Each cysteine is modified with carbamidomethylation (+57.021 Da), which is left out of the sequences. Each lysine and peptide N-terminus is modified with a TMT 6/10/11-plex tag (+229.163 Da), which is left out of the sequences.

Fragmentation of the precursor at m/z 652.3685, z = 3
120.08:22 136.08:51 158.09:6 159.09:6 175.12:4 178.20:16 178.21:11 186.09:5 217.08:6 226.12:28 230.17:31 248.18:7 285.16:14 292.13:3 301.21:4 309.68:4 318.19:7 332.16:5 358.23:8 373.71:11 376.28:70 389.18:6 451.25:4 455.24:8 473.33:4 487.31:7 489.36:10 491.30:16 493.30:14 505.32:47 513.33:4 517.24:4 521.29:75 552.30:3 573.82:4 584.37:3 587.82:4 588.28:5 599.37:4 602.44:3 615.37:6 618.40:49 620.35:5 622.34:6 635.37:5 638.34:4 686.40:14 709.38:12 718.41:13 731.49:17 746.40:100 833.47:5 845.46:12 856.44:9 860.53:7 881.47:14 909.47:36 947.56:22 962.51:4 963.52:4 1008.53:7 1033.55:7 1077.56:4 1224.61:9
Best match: AGYPQYVSEILEK
Confidence in the match: 99%
Modified residues: only the fixed ones
Molecular formula: C85[13C]8H145N17[15N]2O26
Matched intensity: 69%
Backbone bonds with an ion: 11 of 12
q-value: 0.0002
Ions assigned:
120.08 22 ?
136.08 51 imm Y
158.09 6 ?
159.09 6 ?
175.12 4 ?
178.20 16 ?
178.21 11 ?
186.09 5 ?
217.08 6 int. SE
226.12 28 int. PQ
230.17 31 tag ion
248.18 7 ?
285.16 14 ?
292.13 3 int. QY
301.21 4 b1
309.68 4 ?
318.19 7 ?
332.16 5 ?
358.23 8 b2
373.71 11 ?
376.28 70 y1
389.18 6 int. YPQ
451.25 4 ?
455.24 8 ?
473.33 4 ?
487.31 7 y2-H2O
489.36 10 ?
491.30 16 ?
493.30 14 a3
505.32 47 y2
513.33 4 ?
517.24 4 ?
521.29 75 b3
552.30 3 y12+++
573.82 4 ?
584.37 3 ?
587.82 4 ?
588.28 5 ?
599.37 4 ?
602.44 3 ?
615.37 6 ?
618.40 49 y3
620.35 5 ?
622.34 6 ?
635.37 5 ?
638.34 4 ?
686.40 14 ?
709.38 12 ?
718.41 13 a5
731.49 17 y4
746.40 100 b5
833.47 5 ?
845.46 12 ?
856.44 9 ?
860.53 7 y5
881.47 14 a6
909.47 36 b6
947.56 22 y6
962.51 4 ?
963.52 4 ?
1008.53 7 b7
1033.55 7 ?
1077.56 4 b8-H2O
1224.61 9 b9

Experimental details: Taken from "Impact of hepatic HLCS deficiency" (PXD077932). Derived from Mus musculus. Conditions of this sample: run type: fraction series; material: liver; genotype: Hlcs floxed; time: 24 h fasted; tmt mix: eGFP-injected control and iCre-injected Hlcs liver knockout; fraction: 6. Protease: trypsin. Note that the data were acquired on Orbitrap Fusion Lumos with HCD fragmentation.